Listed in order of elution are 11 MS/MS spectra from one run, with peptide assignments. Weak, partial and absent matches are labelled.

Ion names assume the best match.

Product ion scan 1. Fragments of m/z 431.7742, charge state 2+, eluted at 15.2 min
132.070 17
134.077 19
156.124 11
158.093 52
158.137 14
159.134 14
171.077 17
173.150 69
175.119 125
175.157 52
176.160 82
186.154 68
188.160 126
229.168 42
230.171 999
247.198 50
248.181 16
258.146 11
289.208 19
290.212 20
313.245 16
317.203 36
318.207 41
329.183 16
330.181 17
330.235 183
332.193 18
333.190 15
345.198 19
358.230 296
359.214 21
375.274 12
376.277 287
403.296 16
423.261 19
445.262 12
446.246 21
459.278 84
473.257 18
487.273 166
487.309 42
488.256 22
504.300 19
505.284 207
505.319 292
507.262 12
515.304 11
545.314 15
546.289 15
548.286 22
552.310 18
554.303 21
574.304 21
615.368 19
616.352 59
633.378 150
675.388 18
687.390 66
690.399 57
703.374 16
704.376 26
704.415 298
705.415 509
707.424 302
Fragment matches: -
Potential peptides: unknown

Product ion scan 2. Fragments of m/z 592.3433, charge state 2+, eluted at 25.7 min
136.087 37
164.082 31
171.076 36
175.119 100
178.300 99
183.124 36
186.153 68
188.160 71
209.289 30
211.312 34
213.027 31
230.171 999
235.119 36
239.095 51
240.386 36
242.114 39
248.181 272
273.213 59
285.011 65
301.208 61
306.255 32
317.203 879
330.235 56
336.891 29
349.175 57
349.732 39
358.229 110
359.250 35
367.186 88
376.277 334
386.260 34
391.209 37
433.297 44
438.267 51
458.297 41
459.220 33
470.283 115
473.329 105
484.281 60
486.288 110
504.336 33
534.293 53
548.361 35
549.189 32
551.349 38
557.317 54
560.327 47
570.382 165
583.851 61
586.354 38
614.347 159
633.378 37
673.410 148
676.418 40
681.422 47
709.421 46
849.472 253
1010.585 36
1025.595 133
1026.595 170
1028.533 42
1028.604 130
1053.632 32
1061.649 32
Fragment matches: -
Potential peptides: no confident match

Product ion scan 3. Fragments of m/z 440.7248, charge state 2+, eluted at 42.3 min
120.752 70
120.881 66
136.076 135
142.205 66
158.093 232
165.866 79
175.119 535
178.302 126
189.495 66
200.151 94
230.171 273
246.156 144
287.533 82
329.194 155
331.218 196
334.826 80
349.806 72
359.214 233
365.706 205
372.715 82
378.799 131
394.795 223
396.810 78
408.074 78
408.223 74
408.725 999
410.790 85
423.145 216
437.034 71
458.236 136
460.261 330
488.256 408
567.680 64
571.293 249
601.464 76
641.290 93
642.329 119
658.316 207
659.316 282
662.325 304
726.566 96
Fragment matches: -
Potential peptides: no confident match

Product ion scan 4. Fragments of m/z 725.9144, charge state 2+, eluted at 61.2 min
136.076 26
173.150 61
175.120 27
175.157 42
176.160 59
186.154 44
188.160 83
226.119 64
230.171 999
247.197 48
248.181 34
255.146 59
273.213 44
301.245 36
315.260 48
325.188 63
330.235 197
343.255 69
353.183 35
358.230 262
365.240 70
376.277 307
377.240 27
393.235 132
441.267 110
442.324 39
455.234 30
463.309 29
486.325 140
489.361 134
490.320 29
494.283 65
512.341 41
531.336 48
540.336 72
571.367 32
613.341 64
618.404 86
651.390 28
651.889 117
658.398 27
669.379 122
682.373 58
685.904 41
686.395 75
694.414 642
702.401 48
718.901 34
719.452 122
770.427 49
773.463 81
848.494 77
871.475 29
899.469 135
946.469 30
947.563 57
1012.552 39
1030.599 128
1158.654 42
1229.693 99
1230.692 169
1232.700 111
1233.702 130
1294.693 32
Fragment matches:
376.277	y1 +K(tmt)
301.245	a1
230.171	tag ion
Potential peptides:
1. (tmt)-VSTELGSGDK(tmt) | 25%
2. (tmt)-QPGTDAFQK(tmt) with an M+1 precursor | 10%
3. something unlisted | 65%
The fragments do not clearly separate these candidates.
Looks chimeric with: (tmt)-QM(ox)VETELK(tmt)/2 at m/z 726.41, with y2 489.361, y3 618.404, y4 719.452, y5 848.494, y6 947.563

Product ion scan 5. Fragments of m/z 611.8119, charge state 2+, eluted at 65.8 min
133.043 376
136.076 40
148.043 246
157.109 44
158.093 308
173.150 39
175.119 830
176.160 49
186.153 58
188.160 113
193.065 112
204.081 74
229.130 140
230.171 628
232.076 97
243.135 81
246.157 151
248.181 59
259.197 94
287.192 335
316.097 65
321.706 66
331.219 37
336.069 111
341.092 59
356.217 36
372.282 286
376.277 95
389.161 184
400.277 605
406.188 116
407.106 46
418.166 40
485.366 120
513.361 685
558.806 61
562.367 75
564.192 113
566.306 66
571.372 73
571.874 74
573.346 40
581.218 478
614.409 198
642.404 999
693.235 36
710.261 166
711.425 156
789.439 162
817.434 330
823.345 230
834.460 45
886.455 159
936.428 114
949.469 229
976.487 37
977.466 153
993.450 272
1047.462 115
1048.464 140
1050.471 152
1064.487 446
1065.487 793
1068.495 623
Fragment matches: -
Potential peptides: no confident match

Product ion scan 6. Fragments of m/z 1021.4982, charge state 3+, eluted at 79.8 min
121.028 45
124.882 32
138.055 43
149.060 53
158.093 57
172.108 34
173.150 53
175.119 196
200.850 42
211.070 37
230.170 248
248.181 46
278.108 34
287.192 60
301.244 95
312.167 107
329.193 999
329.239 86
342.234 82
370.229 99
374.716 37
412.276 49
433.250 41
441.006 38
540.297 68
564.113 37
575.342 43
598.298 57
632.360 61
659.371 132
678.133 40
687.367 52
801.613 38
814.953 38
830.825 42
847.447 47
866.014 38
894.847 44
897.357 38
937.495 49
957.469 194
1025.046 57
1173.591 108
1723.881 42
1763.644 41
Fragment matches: -
Potential peptides: not identified

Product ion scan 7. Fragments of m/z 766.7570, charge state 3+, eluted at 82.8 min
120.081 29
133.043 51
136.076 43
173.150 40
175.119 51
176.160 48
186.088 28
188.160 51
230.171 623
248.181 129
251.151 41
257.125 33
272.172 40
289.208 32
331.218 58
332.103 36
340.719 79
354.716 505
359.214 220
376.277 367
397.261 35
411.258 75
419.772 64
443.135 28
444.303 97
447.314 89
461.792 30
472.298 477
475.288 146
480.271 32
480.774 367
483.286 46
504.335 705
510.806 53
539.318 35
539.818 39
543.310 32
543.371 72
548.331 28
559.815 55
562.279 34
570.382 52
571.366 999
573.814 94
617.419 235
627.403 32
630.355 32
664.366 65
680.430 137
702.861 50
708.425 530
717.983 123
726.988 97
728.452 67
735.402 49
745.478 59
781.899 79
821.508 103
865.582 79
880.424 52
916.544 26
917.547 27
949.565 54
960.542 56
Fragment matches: -
Potential peptides: no peptide assigned

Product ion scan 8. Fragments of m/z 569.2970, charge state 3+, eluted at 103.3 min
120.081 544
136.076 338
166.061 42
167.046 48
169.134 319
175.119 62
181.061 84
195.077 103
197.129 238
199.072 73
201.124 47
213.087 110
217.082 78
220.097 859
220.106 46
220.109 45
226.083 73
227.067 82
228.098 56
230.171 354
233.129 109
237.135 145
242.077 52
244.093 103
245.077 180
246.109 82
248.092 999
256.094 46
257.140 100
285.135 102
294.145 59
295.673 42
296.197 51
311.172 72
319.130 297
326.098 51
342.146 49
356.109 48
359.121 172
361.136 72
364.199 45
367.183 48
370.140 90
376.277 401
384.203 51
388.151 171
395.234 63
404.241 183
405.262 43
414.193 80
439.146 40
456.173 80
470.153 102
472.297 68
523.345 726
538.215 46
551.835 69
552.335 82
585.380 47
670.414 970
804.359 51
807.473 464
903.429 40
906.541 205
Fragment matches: -
Potential peptides: unidentified

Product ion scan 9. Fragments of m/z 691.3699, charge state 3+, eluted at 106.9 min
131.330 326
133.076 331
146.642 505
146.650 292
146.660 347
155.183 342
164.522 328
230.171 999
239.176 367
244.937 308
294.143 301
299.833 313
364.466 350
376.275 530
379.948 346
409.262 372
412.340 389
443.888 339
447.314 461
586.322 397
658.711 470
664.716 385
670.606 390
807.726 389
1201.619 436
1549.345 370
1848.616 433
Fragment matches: -
Potential peptides: not identified

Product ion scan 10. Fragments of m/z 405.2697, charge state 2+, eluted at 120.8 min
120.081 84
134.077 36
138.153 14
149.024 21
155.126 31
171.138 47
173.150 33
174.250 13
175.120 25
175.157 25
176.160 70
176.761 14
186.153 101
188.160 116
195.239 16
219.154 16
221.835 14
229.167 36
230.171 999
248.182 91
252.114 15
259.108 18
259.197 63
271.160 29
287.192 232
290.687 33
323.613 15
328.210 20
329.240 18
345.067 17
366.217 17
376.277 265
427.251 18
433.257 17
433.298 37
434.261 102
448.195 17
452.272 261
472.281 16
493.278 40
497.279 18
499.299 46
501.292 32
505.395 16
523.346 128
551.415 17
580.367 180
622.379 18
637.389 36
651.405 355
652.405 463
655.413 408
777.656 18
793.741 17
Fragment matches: -
Potential peptides: none found

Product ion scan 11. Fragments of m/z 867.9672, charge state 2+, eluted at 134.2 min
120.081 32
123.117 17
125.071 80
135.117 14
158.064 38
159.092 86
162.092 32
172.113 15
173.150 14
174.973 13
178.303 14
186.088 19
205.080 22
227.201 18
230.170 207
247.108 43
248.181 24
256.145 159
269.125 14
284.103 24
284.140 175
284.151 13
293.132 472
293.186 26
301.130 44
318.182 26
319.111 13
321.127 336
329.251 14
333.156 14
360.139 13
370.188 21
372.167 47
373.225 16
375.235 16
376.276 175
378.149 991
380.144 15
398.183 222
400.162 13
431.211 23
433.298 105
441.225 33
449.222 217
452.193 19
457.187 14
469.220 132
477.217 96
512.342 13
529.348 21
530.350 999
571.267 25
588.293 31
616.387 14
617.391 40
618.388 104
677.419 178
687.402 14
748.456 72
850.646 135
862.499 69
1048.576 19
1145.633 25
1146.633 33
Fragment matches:
376.276	y1 +K(tmt)
433.298	y2 +G
530.350	y3 +P
617.391	y4 +S
512.342	y3-H2O
230.170	tag ion
Potential peptides:
1. (tmt)-DSARGLC(cam)ESPGK(tmt) | 35%
2. something unlisted | 65%

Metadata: Sample source (organism): Mus musculus. Digested with trypsin. The spectra were recorded on Orbitrap Fusion Lumos.